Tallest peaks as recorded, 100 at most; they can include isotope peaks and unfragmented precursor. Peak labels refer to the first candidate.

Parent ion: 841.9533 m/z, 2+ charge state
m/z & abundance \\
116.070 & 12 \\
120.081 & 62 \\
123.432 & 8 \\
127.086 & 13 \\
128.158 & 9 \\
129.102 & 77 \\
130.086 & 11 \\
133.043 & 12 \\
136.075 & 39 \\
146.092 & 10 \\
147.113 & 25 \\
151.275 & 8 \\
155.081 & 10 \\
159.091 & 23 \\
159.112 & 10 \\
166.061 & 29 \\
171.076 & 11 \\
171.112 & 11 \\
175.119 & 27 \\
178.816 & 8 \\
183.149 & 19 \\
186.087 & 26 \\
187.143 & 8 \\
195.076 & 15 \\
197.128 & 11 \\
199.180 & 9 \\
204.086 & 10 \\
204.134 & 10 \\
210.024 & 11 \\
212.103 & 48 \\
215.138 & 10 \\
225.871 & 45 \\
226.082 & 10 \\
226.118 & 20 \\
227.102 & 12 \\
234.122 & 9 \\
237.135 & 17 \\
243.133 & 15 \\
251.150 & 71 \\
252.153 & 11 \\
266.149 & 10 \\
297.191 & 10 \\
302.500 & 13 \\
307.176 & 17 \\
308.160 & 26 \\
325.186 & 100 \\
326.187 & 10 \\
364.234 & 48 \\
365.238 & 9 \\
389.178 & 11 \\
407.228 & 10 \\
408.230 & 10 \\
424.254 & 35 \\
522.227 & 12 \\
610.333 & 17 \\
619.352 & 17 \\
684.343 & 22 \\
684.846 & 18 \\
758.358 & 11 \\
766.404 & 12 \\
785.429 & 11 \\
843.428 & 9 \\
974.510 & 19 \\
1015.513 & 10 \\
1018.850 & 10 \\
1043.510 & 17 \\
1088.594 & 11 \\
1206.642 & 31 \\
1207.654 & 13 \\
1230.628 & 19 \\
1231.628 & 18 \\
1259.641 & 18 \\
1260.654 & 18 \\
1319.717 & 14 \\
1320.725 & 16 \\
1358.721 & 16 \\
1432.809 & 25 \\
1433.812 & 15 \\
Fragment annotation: 159.09 imm W, 195.08 b2-NH3+, 212.10 b2+, 297.19 a3+, 307.18 b3-H2O+, 308.16 b3-NH3+, 325.19 b3+, 326.19 b3+ isotope, 407.23 b4-NH3+, 424.25 b4+, 610.33 b5+, 684.34 b12++, 684.85 b12++ isotope, 766.40 y7+, 974.51 y9+, 1230.63 b11+, 1231.63 b11+ isotope, 1259.64 y11+, 1260.65 y11+ isotope, 1358.72 y12+
Potential peptides: {"NPLVWVHASPEHVVV": "firm"}
Modifications: none
Precursor mass error: -1.2 ppm
Source protein: Inter-alpha-trypsin inhibitor heavy chain H4 (ITIH4, Q14624)
Location: 789-803
Organism: Homo sapiens
Precursor neutral mass: 1681.892 Da
Order taken from the database: N1-P2, H7-A8, S9-E11

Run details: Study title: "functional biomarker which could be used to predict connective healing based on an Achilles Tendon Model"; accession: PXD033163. Material from Homo sapiens was analysed. Pulverized tendon solubilized in urea/NaCl/ProteaseMAX with bead disruption, reduced, alkylated, trypsin digested overnight, C18 cleanup; C18 EASY-spray nanoLC on Ultimate 3000 with Q Exactive HF, data-dependent HCD; label-free quantification. The sample: material: Achilles tendon biopsy; clinical group: acute Achilles tendon rupture; method: C18 nanoLC, Q Exactive HF, data-dependent HCD. Protease: trypsin. Precursor fragmentation: HCD.